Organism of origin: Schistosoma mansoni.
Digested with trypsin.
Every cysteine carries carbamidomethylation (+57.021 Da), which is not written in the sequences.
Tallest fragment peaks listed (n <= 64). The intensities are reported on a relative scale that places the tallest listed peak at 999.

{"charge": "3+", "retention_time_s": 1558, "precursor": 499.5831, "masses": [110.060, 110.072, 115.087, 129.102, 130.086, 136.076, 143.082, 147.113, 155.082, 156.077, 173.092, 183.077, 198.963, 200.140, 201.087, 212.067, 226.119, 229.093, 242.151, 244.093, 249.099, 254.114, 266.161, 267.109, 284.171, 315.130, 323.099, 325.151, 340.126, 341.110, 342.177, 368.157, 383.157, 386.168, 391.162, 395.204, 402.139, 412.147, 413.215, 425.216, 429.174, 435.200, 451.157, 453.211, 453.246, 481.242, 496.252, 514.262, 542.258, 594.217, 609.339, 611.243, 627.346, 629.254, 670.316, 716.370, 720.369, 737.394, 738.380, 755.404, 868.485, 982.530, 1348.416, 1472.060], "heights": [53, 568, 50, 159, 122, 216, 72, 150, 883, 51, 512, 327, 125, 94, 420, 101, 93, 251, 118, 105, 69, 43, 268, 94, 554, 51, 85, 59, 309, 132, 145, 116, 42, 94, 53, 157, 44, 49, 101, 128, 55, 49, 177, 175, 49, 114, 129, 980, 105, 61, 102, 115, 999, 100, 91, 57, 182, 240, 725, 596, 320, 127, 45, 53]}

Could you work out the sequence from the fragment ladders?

The neutral mass of the precursor (m/z 499.5831, 3+) is 1495.727 Da.

With water plus a proton (19.018) as the starting point, the y ladder from the C-terminus reads:
y1 147.113: +128.095 = K
y2 284.171: +137.058 = H
y3 413.215: +129.044 = E
y4 514.262: +101.047 = T
y5 627.346: +113.084 = L/I
y6 755.404: +128.058 = Q
y7 868.485: +113.081 = L/I
y8 982.530: +114.045 = N
From the last y ion up to MH+: 514.20 = an unresolved gap

From a start of one proton (1.007), the b ions read from the N-terminal end:
b2 201.087: +200.080 = a gap that may be A + E (this step gives no order)
b 629.254: +428.167 = an unresolved gap

Joining the ladders at b 201.087 and y 982.530: 314.13 = a gap that may be Q + W (this step gives no order)

Combined: {200.080}{314.13}NLQLTEHK. These steps give only the mass of each gap. Leu and Ile weigh the same, so both are written L.

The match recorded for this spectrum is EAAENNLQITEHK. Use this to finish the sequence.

200.080: EA, 200.080 by calculation
314.13: AEN, 314.123 by calculation
The whole peptide comes to 1495.727 Da, against 1495.727 measured.

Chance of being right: 0.99
Fragment assignments: 147.11 y1 | 284.17 y2 | 413.22 y3 | 514.26 y4 | 627.35 y5 | 755.40 y6 | 868.49 y7 | 982.53 y8 | 201.09 b2 | 629.25 b6 | 129.10 y1-18 | 130.09 y1-17 | 266.16 y2-18 | 395.20 y3-18 | 496.25 y4-18 | 609.34 y5-18 | 737.39 y6-18 | 738.38 y6-17 | 183.08 b2-18 | 254.11 b3-18 | 383.16 b4-18 | 611.24 b6-18 | 173.09 a2 | 115.09 internal AA-28 | 143.08 internal AA | 229.09 internal NN | 242.15 internal LQ | 244.09 internal EN | 249.10 internal EH-18 | 267.11 internal EH | 315.13 internal AEN | 342.18 internal NNL | 368.16 internal TEH | 386.17 internal AAEN | 429.17 internal AENN | 481.24 internal ITEH | 110.07 imm H